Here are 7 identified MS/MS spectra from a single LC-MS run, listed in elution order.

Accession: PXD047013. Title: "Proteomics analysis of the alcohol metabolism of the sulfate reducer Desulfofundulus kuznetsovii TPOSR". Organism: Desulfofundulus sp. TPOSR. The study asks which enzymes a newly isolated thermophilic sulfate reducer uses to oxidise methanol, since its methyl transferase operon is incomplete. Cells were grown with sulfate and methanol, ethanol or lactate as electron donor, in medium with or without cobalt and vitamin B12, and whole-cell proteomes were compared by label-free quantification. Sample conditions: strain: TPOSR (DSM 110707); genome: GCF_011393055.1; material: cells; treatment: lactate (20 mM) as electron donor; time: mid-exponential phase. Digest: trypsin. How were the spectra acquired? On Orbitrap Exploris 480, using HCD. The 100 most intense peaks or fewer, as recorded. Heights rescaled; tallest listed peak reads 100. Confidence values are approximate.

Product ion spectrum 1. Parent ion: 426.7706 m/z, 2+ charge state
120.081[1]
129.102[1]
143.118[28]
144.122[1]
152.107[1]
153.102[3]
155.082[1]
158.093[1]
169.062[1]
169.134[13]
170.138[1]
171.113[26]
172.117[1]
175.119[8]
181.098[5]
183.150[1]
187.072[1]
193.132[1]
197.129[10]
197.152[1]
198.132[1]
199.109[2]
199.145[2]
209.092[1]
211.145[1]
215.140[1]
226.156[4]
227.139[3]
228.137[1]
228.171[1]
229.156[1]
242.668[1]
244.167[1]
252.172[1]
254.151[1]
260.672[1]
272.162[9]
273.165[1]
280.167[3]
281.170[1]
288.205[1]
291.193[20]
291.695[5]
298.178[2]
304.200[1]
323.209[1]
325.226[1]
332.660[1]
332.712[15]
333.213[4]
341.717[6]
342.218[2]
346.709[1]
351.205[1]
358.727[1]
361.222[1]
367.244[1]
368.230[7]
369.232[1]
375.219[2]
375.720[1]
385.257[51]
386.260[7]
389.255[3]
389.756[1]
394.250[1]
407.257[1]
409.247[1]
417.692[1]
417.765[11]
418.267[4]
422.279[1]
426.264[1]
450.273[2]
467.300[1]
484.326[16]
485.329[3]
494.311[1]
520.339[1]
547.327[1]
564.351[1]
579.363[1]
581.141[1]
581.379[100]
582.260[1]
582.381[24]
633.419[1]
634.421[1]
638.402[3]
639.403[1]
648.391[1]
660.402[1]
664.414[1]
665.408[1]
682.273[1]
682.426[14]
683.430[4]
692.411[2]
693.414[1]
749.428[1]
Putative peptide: GLTPVPIR
Conf.: confident, 99%
Share of listed intensity explained: 90%
What each peak is: y1 (175.119); y2 (288.205); y3 (385.257); y4 (484.326); y4++ (242.668); y5 (581.379); y5++ (291.193); y6 (682.426); y6++ (341.717); b2 (171.113); b3 (272.162); y1-NH3 (158.093); y3-H2O (367.244); y3-NH3 (368.230); y4-NH3 (467.300); y5-NH3 (564.351); y6-H2O (664.414); y6-H2O++ (332.712); y7-H2O++ (389.255); b2-H2O (153.102); b3-H2O (254.151); b4-H2O (351.205); b5-H2O (450.273); b6-H2O (547.327); a2 (143.118); a3 (244.167); p-H2O++ (417.765); int(PV-CO) (169.134); int(TP-H2O) (181.098); int(PI-CO) (183.150); int(PV) (197.129); int(TP) (199.109); int(PI) (211.145); int(LT) (215.140); int(TPV-H2O) (280.167); int(TPV) (298.178); a2 M+1 (144.122); int(PV-CO) M+1 (170.138); b2 M+1 (172.117); int(PV) M+1 (198.132); b3 M+1 (273.165); int(TPV-H2O) M+1 (281.170); y5++ M+1 (291.695); y6-H2O++ M+1 (333.213); y6++ M+1 (342.218); y3-NH3 M+1 (369.232); y3 M+1 (386.260); y7-H2O++ M+1 (389.756); p-H2O++ M+1 (418.267); y4 M+1 (485.329); y5 M+1 (582.381); y6 M+1 (683.430)

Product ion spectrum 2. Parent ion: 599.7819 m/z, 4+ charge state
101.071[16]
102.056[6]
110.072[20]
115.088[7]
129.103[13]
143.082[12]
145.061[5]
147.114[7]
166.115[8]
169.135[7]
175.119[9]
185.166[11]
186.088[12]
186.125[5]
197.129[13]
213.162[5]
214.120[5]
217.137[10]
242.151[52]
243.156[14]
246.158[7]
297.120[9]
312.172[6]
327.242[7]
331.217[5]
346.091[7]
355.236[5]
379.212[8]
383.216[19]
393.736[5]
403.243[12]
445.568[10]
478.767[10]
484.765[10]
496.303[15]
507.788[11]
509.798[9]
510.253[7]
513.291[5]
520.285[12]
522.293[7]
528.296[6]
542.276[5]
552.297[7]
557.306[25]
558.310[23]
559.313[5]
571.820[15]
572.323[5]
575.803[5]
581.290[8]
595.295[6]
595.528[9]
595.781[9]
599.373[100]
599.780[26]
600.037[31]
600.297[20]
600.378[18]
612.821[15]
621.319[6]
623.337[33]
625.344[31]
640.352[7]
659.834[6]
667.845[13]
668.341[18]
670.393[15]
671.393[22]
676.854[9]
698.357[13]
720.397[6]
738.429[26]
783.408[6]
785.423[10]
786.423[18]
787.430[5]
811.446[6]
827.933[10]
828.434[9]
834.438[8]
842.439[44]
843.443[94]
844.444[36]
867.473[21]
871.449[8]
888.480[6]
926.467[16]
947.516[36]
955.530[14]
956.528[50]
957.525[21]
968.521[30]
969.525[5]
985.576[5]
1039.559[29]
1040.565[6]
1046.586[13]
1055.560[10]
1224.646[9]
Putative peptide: DDDATHSPMFHQVEGLAVDRR
Conf.: fairly confident, 90%
Share of listed intensity explained: 11%
What each peak is: y1 (175.119); y2 (331.217); y2++ (166.115); y7++ (393.736); y9++ (507.788); y10++ (571.820); y11++ (640.352); y14++ (827.933); y14+++ (552.297); y15++ (871.449); b3 (346.091); y4-NH3 (528.296); p-NH3++++ (595.528); imm. Q (101.071); imm. E (102.056); imm. H (110.072); y10++ M+1 (572.323); p-NH3++++ M+1 (595.781); y14++ M+1 (828.434)
Probable second peptide in the scan: IMLHQPLGGVQGQATEIEIHAR (4+), giving y2 (246.158); y3 (383.216); y4 (496.303); b5 (623.337); y5 (625.344); y6 (738.429); y7 (867.473); b9 (947.516); y8 (968.521); y9 (1039.559); b10 (1046.586); y11 (1224.646)

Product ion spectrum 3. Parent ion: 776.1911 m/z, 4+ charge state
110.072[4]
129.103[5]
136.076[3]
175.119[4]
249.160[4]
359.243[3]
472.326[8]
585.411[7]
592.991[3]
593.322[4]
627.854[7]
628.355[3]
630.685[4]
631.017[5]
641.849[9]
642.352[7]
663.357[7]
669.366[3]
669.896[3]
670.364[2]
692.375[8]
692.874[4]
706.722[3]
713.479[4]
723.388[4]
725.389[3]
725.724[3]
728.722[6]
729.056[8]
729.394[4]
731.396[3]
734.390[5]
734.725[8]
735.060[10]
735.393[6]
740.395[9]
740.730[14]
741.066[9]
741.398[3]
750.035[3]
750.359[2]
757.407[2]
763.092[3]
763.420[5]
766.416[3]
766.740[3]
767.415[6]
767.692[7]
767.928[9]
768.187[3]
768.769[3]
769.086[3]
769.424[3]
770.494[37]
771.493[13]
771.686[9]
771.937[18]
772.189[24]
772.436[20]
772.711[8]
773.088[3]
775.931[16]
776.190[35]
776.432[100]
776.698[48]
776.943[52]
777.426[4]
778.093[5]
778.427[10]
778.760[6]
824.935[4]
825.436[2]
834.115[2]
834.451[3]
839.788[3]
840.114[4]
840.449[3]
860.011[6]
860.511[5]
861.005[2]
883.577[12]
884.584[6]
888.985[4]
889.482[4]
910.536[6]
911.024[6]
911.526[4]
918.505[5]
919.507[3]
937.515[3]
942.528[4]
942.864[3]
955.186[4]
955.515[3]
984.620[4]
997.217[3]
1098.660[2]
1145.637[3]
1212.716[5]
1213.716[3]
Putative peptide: IYLKREDLNHTGAHKINNTIGQILLAR
Conf.: confident, 99%
Share of listed intensity explained: 48%
What each peak is: y1 (175.119); y3 (359.243); y4 (472.326); y5 (585.411); y6 (713.479); y7 (770.494); y8 (883.577); y9 (984.620); y10 (1098.660); y11 (1212.716); y16++ (860.011); y17++ (910.536); y25+++ (942.528); b7 (918.505); b9 (1145.637); b10++ (641.849); b11++ (692.375); b14++ (824.935); b15++ (888.985); b15+++ (592.991); b16+++ (630.685); b18+++ (706.722); b19+++ (740.395); b20+++ (778.093); b22+++ (839.788); a2 (249.160); p-H2O++++ (771.686); p-NH3++++ (771.937); p++++ (776.190); imm. H (110.072); imm. Y (136.076); b15+++ M+1 (593.322); b16+++ M+1 (631.017); b10++ M+1 (642.352); b11++ M+1 (692.874); b19+++ M+1 (740.730); b19+++ M+2 (741.066); b19+++ M+3 (741.398); y7 M+1 (771.493); p-NH3++++ M+1 (772.189); p-NH3++++ M+2 (772.436); b20+++ M+1 (778.427); b20+++ M+2 (778.760); b14++ M+1 (825.436); y16++ M+1 (860.511); y16++ M+2 (861.005); y8 M+1 (884.584); b15++ M+1 (889.482); b7 M+1 (919.507); y25+++ M+1 (942.864); y11 M+1 (1213.716)

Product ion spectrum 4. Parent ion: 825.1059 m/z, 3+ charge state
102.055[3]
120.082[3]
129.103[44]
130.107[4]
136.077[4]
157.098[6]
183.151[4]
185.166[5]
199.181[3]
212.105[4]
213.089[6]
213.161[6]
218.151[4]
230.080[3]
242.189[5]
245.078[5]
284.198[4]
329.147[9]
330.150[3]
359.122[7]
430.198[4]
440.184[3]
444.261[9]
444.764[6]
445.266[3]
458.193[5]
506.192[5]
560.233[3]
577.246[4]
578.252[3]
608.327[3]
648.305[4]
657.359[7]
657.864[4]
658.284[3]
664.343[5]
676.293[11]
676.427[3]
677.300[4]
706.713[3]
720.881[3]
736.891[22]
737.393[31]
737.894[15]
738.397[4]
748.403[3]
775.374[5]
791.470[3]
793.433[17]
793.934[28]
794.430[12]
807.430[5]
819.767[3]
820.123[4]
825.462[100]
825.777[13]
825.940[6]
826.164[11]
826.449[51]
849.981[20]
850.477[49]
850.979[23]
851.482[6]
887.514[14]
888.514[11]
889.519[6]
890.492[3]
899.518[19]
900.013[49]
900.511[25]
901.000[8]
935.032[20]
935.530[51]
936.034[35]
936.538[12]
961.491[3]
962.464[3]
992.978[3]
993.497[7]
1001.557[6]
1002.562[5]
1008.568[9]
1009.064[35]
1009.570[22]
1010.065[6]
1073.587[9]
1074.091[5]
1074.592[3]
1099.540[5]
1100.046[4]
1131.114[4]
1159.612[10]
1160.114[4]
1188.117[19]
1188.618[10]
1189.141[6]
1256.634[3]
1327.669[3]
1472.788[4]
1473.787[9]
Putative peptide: VGGDEFAVILPQTDRKTAEEVAK
Conf.: confident, 99%
Share of listed intensity explained: 31%
What each peak is: y2 (218.151); y13 (1472.788); y13++ (736.891); y14++ (793.433); y15++ (849.981); y16++ (899.518); y17++ (935.032); y18++ (1008.568); b2 (157.098); b4 (329.147); b5 (458.193); b7 (676.293); b8 (775.374); b10 (1001.557); y16-H2O++ (890.492); b5-H2O (440.184); b7-H2O (658.284); a2 (129.103); a5 (430.198); a7 (648.305); int(GGD) (230.080); int(AVI) (284.198); int(GGDE) (359.122); imm. E (102.055); imm. F (120.082); a2 M+1 (130.107); b4 M+1 (330.150); b7 M+1 (677.300); y13++ M+1 (737.393); y13++ M+2 (737.894); y13++ M+3 (738.397); y14++ M+1 (793.934); y14++ M+2 (794.430); b10 M+1 (1002.562)

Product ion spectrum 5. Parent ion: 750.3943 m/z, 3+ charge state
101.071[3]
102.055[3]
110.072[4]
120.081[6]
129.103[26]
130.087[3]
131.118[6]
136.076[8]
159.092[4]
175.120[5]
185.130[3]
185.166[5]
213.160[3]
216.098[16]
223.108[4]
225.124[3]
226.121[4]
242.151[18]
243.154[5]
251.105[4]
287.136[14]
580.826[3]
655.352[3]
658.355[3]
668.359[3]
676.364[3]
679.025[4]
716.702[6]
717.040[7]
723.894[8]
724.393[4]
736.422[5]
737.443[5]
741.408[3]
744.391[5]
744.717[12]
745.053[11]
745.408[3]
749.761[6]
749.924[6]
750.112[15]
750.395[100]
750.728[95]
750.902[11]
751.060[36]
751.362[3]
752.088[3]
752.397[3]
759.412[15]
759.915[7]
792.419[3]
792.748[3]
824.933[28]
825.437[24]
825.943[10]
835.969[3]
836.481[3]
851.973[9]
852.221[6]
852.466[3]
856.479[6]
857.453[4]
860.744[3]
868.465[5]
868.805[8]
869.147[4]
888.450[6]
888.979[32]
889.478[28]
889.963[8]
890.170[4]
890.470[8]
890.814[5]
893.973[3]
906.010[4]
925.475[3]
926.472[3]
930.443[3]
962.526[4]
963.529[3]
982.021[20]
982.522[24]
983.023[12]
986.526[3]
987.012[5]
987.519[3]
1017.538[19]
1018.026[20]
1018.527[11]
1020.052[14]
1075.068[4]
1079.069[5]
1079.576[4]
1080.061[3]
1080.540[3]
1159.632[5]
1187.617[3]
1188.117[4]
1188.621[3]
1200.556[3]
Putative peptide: TNAWKMAGLRELMLGRDLSS
Conf.: fairly confident, 90%
Share of listed intensity explained: 60%
What each peak is: y13++ (723.894); y14++ (759.412); y15++ (824.933); y16++ (888.979); y17++ (982.021); y18++ (1017.538); b2 (216.098); b3 (287.136); b18-H2O++ (1020.052); p-H2O+++ (744.391); p-NH3+++ (744.717); p+++ (750.395); int(AGL) (242.151); imm. E (102.055); imm. W (159.092); int(AGL) M+1 (243.154); y13++ M+1 (724.393); p-NH3+++ M+1 (745.053); p+++ M+1 (750.728); p+++ M+2 (751.060); y14++ M+1 (759.915); y15++ M+1 (825.437); y15++ M+2 (825.943); y16++ M+1 (889.478); y17++ M+1 (982.522); y17++ M+2 (983.023)

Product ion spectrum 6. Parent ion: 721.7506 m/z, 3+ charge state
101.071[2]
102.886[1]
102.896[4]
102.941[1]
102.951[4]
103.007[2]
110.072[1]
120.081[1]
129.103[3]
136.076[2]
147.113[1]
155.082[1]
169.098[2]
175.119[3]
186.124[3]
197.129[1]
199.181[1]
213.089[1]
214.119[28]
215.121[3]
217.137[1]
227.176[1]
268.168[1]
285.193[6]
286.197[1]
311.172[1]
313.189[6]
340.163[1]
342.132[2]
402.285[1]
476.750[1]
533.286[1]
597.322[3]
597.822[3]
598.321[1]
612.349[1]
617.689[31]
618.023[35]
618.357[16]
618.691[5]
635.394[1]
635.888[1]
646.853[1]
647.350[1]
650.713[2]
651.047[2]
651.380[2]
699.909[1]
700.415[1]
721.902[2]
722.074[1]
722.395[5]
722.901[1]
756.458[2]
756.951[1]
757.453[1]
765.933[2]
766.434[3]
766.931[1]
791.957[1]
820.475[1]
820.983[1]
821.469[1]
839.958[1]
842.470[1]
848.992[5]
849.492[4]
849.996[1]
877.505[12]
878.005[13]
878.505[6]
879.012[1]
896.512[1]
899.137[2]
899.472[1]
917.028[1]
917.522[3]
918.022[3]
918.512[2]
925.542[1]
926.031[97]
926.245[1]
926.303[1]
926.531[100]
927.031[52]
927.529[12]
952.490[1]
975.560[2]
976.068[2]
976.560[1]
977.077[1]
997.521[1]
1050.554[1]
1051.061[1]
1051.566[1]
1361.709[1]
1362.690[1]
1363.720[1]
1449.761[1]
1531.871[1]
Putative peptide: GGVVPGGGALELAVAREVEKVR
Conf.: fairly confident, 90%
Share of listed intensity explained: 69%
What each peak is: y1 (175.119); y3 (402.285); y11++ (635.394); y12++ (699.909); y13++ (756.458); y15++ (820.475); y16++ (848.992); y17++ (877.505); y18++ (926.031); y19++ (975.560); y19+++ (650.713); b3 (214.119); b4 (313.189); y18-H2O++ (917.028); y18-NH3++ (917.522); a3 (186.124); a4 (285.193); int(PG) (155.082); int(VP) (197.129); int(VPGG) (311.172); int(PGGGA) (340.163); b3 M+1 (215.121); a4 M+1 (286.197); y19+++ M+1 (651.047); y19+++ M+2 (651.380); y12++ M+1 (700.415); y15++ M+1 (820.983); y16++ M+1 (849.492); y16++ M+2 (849.996); y17++ M+1 (878.005); y17++ M+2 (878.505); y17++ M+3 (879.012); y18-NH3++ M+1 (918.022); y18++ M+1 (926.531); y18++ M+2 (927.031); y18++ M+3 (927.529); y19++ M+1 (976.068)

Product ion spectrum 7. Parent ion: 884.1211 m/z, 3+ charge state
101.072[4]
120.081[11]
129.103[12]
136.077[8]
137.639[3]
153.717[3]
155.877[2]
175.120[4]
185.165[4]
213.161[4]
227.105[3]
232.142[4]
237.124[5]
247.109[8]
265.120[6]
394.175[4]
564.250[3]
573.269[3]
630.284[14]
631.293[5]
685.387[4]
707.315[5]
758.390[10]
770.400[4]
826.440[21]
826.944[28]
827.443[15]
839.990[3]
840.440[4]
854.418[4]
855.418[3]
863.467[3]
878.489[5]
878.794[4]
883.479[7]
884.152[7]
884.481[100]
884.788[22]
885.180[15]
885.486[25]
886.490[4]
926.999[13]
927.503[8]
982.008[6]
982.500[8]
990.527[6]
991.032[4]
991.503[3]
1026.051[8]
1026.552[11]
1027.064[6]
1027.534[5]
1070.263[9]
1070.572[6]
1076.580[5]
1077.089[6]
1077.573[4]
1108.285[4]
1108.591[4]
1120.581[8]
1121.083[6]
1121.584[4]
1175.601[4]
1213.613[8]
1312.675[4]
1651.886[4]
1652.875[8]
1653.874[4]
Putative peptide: YTFSTAQSLPEIVNELVKGPDEGR
Conf.: confident, 99%
Share of listed intensity explained: 39%
What each peak is: y1 (175.120); y2 (232.142); y5 (573.269); y6 (630.284); y7 (758.390); y11 (1213.613); y12 (1312.675); y15 (1651.886); y15++ (826.440); y18++ (990.527); y19++ (1026.051); y20++ (1076.580); b2 (265.120); y8-NH3 (840.440); y18-NH3++ (982.008); b2-H2O (247.109); b3-H2O (394.175); a2 (237.124); int(IV-CO) (185.165); int(IV) (213.161); int(PE) (227.105); imm. Q (101.072); imm. F (120.081); imm. Y (136.077); y15++ M+1 (826.944); y15++ M+2 (827.443); y18++ M+1 (991.032); y19++ M+1 (1026.552); y20++ M+1 (1077.089)